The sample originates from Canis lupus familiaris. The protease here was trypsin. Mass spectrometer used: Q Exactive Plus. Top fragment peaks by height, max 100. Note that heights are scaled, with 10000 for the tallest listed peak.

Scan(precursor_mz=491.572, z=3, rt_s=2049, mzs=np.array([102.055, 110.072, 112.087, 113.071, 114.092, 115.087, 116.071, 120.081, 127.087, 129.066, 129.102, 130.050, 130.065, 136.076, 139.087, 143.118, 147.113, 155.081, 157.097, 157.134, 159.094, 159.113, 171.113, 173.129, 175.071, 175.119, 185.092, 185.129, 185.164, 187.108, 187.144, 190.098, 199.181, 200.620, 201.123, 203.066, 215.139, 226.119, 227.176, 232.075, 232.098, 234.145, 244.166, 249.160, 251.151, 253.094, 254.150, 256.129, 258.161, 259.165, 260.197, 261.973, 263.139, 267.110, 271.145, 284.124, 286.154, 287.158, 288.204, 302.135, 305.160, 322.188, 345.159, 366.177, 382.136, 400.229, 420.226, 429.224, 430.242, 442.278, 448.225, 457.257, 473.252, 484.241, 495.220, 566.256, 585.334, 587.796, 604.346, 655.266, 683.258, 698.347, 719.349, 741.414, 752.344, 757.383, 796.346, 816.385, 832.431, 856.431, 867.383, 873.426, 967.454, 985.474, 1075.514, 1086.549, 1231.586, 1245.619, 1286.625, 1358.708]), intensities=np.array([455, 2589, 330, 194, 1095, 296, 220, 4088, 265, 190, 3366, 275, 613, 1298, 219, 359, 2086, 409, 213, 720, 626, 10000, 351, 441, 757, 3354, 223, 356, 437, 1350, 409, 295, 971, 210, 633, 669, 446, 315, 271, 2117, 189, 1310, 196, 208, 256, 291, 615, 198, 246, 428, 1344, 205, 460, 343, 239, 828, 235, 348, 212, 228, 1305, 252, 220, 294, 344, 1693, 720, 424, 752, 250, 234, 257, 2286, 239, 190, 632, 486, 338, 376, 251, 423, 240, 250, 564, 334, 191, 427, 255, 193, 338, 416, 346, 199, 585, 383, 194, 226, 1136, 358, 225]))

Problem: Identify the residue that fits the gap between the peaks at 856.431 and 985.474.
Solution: The peaks are 129.043 apart, matching glutamate (E) with residue mass 129.043.

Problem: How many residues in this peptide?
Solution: The peptide has 13 residues.

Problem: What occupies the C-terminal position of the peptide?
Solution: Lysine, written K.

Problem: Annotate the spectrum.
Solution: 147.11 [y(1) +K], 234.15 [y(2) +S], 420.23 [y(3) +W], 604.35 [y(5) +LA], 856.43 [y(7) +DH], 985.47 [y(8) +E], 187.11 [b(2) +SV], 302.14 [b(3) +D], 129.10 [y(1)-18], 473.25 [y(4)-18], 484.24 [y(8)-18^2], 284.12 [b(3)-18], 159.11 [a(2)], 322.19 [int. HLA], 366.18 [int. DHL], 382.14 [int. EDH], 495.22 [int. EDHL], 102.06 [imm E], 110.07 [imm H], 159.09 [imm W]

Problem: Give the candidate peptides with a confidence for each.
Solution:
1. SVDSVEDHLAWSK	99%

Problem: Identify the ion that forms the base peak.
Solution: The peak at m/z 159.113 is assigned to a(2), which represents the first 2 residues (SV), charge 1+, minus CO.